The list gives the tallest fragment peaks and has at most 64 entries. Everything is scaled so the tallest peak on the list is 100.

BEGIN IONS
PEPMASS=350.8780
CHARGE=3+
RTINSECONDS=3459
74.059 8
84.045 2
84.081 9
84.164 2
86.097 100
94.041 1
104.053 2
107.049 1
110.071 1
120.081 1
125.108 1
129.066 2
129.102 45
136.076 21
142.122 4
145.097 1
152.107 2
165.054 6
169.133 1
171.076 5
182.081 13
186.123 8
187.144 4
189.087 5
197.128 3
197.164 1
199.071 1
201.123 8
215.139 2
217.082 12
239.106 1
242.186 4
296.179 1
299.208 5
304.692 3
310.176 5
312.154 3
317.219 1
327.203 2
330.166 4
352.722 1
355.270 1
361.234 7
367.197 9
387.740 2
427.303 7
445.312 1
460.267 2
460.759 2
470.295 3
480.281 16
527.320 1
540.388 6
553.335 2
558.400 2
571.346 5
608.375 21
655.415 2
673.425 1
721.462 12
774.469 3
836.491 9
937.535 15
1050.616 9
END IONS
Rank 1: LTDIKLGKY (high, 99%)
Mods: none
Formula: C49H83N11O14
Calculated monoisotopic mass: 1049.6121 Da
Mass error: +0.1 ppm
Matched intensity: 75%
Backbone bonds with an ion: 8 of 8
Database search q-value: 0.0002
Protein's organism: Homo sapiens
Measured neutral mass: 1049.612 Da
Residues the ladder does not order: none
What each peak is: 182.081 y1+, 310.176 y2+, 367.197 y3+, 480.281 y4+, 608.375 y5+, 304.692 y5++, 721.462 y6+, 361.234 y6++, 836.491 y7+, 937.535 y8+, 215.139 b2+, 330.166 b3+, 571.346 b5+, 296.179 y5-NH3++, 352.722 y6-NH3++, 460.267 y8-H2O++, 460.759 y8-NH3++, 197.128 b2-H2O+, 312.154 b3-H2O+, 553.335 b5-H2O+, 187.144 a2+, 1050.616 precursor+, 186.123 internal GK, 189.087 internal TD-CO, 199.071 internal TD-H2O, 217.082 internal TD, 242.186 internal IK, 299.208 internal KLG, 355.270 internal IKL, 427.303 internal KLGK, 470.295 internal DIKL, 74.059 imm T, 84.081 imm K-NH3, 86.097 imm L/I, 136.076 imm Y

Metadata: Biological source: Homo sapiens. No protease step here; the peptides were measured undigested. The measurements were made on orbitrap.